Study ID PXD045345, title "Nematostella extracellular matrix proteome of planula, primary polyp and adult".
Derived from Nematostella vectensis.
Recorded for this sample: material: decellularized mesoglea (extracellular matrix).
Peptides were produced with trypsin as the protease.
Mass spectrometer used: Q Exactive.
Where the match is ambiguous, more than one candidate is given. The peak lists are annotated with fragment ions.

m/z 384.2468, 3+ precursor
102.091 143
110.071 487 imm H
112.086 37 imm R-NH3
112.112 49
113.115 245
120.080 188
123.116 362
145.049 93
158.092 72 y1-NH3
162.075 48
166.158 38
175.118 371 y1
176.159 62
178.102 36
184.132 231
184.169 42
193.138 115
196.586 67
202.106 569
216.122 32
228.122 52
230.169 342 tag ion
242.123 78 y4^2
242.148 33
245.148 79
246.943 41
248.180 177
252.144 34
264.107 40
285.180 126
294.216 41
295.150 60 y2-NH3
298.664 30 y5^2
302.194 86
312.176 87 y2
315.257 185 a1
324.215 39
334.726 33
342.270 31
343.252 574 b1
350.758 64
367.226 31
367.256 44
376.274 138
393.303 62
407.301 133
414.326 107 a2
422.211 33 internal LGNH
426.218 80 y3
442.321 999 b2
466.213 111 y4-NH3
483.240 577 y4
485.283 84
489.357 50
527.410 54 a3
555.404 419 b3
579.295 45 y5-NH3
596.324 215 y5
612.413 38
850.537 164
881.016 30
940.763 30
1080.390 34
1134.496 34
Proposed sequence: [TMT6plex]-LVLLGNHR
Est. probability: 60%
Other contenders: [TMT6plex]-LVILGNHR (40%)